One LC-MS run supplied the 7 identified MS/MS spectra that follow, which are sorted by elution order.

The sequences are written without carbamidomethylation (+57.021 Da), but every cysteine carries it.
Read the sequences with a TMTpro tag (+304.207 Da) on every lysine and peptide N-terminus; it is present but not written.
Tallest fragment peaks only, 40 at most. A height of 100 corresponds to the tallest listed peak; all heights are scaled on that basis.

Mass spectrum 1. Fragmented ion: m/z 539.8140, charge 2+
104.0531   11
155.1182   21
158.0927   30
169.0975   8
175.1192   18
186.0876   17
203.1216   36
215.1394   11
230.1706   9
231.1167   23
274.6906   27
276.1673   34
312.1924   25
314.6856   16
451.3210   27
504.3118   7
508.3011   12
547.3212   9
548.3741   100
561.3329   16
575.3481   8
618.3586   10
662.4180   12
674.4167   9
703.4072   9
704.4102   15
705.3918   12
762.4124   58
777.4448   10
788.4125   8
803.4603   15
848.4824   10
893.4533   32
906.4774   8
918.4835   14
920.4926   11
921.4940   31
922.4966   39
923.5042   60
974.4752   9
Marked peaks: y1-NH3 = 158.0927 | y1 = 175.1192 | y2 = 276.1673 | b3 = 561.3329 | b4 = 674.4167 | b5 = 803.4603
Best candidate: GAQIETR (90%)

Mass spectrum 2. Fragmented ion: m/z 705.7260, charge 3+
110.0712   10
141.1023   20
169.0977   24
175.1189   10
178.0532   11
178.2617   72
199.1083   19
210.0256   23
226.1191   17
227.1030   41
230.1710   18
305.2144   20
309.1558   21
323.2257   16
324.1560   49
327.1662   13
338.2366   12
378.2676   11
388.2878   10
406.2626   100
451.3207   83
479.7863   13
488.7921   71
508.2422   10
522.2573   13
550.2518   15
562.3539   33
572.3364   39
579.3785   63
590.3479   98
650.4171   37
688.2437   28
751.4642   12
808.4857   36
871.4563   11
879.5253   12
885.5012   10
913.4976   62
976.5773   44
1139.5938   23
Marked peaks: int PA-CO = 141.1023 | int PA = 169.0977 | int PE-CO = 199.1083 | int PAG = 226.1191 | int PE = 227.1030 | intact tag = 305.2144 | int PPE = 324.1560 | int PAGT = 327.1662 | a1 = 378.2676 | b1 = 406.2626 | y1 = 451.3207 | y7-H2O++ = 479.7863 | y7++ = 488.7921 | int PSPPE = 508.2422 | int PPEPE = 550.2518 | a3 = 562.3539 | b3-H2O = 572.3364 | y2 = 579.3785 | b3 = 590.3479 | y3 = 650.4171 | y4 = 751.4642 | y5 = 808.4857 | y6 = 879.5253 | a6 = 885.5012 | b6 = 913.4976 | y7 = 976.5773 | b8 = 1139.5938
Best candidate: TPSPPEPEPAGTAQK (99%)

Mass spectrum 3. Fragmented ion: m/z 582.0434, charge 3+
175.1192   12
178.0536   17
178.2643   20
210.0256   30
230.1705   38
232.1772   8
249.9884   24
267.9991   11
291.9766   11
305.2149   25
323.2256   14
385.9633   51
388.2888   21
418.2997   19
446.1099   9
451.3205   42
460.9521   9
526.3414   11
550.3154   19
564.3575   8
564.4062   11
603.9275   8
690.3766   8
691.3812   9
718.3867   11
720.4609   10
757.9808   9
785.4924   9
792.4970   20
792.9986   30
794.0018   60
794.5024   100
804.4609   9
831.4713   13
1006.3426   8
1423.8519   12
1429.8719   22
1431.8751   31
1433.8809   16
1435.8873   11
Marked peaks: intact tag = 305.2149 | b1 = 418.2997 | y1 = 451.3205 | b4++ = 526.3414 | y2 = 564.4062
Best candidate: LSKNELK (90%)

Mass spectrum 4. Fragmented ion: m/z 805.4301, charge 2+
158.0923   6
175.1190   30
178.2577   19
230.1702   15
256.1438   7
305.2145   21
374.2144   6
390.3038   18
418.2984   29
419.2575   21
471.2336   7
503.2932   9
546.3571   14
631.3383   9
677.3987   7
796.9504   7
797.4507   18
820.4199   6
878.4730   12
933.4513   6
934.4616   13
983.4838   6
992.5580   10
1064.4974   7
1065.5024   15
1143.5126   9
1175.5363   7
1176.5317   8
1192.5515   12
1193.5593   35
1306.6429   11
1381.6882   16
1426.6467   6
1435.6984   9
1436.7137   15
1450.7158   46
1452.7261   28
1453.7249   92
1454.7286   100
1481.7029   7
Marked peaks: y1-NH3 = 158.0923 | y1 = 175.1190 | intact tag = 305.2145 | y3 = 374.2144 | a1 = 390.3038 | b1 = 418.2984 | y4-NH3 = 471.2336 | b2 = 546.3571 | b3 = 677.3987 | b5 = 878.4730 | y8 = 933.4513 | y9 = 1064.4974 | y10-NH3 = 1175.5363 | y10-NH3 iso1 = 1176.5317 | y10 = 1192.5515
Best candidate: IQMSNLMNQAR (99%)
Further peaks fit a co-eluting peptide: NPDGETAPWCYTTDSQLR (3+, m/z 805.71): y4 = 503.2932 | b3 = 631.3383 | y7 = 820.4199 | y8 = 983.4838 | y9 = 1143.5126 | y11 = 1426.6467

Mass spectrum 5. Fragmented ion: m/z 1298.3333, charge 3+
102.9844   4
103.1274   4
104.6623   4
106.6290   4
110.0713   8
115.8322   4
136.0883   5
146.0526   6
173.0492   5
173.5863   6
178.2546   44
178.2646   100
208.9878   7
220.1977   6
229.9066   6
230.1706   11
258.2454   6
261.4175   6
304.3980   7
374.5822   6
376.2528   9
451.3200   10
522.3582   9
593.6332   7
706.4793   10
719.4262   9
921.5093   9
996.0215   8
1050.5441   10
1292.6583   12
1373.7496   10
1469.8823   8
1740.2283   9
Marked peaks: imm(H) = 110.0713 | b1 = 376.2528 | y1 = 451.3200 | y2 = 522.3582 | y4 = 706.4793 | b4 = 719.4262 | b6 = 921.5093 | b7 = 1050.5441 | p-NH3+++ = 1292.6583 | y11 = 1373.7496
Best candidate: ALETMAEQTTDVVHSPSTDTTPGPDTEAALAK (90%)

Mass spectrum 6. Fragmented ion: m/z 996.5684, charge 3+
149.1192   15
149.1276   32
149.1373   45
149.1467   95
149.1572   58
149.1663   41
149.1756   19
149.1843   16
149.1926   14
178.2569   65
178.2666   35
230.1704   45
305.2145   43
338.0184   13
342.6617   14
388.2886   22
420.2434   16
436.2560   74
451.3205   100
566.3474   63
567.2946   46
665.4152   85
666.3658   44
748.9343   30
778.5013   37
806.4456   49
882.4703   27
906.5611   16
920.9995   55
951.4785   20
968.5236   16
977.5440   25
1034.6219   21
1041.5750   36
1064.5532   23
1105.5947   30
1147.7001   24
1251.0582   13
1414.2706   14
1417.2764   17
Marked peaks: intact tag = 305.2145 | b1 = 436.2560 | y1 = 451.3205 | y2 = 566.3474 | b2 = 567.2946 | y3 = 665.4152 | b3 = 666.3658 | b8++ = 748.9343 | y4 = 778.5013 | b9++ = 806.4456 | y5 = 906.5611 | b11++ = 920.9995 | b6 = 951.4785 | b12++ = 977.5440 | y6 = 1034.6219 | b13++ = 1041.5750 | b7 = 1064.5532 | b14++ = 1105.5947 | y7 = 1147.7001
Best candidate: MMVGNNLKDTQLQQIVDK (99%)

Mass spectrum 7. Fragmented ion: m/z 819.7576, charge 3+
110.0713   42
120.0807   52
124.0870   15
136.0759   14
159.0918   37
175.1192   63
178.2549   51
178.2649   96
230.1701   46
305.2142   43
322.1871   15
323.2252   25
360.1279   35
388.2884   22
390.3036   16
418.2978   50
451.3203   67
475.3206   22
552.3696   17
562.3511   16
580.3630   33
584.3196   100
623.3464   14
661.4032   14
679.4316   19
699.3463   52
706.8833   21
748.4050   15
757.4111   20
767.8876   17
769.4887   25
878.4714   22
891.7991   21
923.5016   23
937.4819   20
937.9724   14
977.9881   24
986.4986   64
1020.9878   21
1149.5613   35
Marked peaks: imm(F) = 120.0807 | imm(Y) = 136.0759 | imm(W) = 159.0918 | y1 = 175.1192 | intact tag = 305.2142 | y2 = 322.1871 | a1 = 390.3036 | b1 = 418.2978 | b2 = 475.3206 | y4 = 584.3196 | b3 = 661.4032 | y5 = 699.3463 | y9++ = 767.8876 | b5 = 923.5016 | b10++ = 937.4819
Best candidate: LGWFDCQKDDYVFR (99%)

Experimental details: Organism(s): Mus musculus. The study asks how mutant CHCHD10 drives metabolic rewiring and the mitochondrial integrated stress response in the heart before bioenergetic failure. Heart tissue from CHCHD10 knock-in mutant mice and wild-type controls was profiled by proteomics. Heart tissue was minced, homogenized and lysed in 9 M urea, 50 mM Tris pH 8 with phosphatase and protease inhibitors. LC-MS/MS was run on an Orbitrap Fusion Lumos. Proteins were digested with trypsin. Mass spectrometer: Orbitrap Fusion Lumos. Fragmentation method: HCD.